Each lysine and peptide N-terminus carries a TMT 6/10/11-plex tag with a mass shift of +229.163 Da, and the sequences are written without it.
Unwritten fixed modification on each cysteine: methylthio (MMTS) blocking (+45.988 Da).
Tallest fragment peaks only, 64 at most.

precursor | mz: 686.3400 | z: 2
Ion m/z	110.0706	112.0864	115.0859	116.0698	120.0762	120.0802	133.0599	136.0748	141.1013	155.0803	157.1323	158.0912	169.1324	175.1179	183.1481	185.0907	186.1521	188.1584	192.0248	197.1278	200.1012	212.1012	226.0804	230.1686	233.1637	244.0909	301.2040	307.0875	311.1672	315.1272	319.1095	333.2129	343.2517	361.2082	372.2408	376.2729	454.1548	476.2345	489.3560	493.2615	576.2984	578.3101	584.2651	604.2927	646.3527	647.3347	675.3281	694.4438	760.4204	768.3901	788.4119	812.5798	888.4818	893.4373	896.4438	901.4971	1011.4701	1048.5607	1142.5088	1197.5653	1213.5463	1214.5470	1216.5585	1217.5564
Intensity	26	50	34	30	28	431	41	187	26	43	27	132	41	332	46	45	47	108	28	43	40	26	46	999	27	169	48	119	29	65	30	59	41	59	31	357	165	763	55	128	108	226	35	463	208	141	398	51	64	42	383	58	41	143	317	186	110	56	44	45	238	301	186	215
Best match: MDQAIIFCR
Estimated confidence: near certain, 99%
Modifications: only the fixed ones
Calculated mass: 1370.6712 Da
Intensity explained: 63%
Bond coverage: 8 of 8
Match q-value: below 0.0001
Order not fixed by the main ion series: none
Annotated peaks:
imm. R-NH3 112.0864
imm. F 120.0802
y1-NH3 158.0912
y1 175.1179
int(QA) 200.1012
intact tag 230.1686
int(DQ) 244.0909
y2-NH3 307.0875
int(DQA) 315.1272
a1 333.2129
b1 361.2082
y3-NH3 454.1548
b2 476.2345
a3 576.2984
y4 584.2651
b3 604.2927
a4 647.3347
b4 675.3281
a5 760.4204
y6 768.3901
b5 788.4119
y7 896.4438
b6 901.4971
y8 1011.4701
b7 1048.5607
b8 1197.5653

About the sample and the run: Species in the dataset: Mus musculus and Rattus norvegicus. Proteins were proteolysed with trypsin. Recorded on Q Exactive HF.